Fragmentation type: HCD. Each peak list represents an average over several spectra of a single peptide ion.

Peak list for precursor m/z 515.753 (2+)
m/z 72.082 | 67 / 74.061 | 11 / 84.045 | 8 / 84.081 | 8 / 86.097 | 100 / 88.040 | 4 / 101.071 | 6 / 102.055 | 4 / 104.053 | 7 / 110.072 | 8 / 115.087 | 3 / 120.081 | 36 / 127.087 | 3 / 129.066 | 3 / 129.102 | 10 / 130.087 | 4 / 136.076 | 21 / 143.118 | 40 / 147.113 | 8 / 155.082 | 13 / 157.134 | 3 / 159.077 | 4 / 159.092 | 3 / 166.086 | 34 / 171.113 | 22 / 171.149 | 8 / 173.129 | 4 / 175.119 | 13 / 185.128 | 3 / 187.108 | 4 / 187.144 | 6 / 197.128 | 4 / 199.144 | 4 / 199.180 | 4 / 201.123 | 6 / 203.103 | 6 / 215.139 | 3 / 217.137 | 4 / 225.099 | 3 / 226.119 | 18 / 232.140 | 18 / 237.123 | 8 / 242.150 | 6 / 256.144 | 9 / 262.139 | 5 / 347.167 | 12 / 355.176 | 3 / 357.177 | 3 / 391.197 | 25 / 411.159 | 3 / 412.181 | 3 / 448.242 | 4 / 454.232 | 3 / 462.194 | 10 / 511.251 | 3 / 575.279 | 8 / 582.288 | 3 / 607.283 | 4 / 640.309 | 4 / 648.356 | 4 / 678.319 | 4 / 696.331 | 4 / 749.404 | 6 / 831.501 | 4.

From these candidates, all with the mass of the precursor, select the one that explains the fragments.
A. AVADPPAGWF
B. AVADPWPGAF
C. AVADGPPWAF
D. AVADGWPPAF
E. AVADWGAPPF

Which one? B, AVADPWPGAF. Matched b and y ions by option: 5 for A, 8 for B, 6 for C, 5 for D and 4 for E.

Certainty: high
Fragment annotation: 72.082: imm V; 88.040: imm D; 120.081: imm F; 143.118: a2; 159.092: imm W; 166.086: y1; 171.113: b2; 226.119: internal-PGA; 237.123: y2; 242.150: b3; 357.177: b4; 391.197: y4; 454.232: b5; 640.309: b6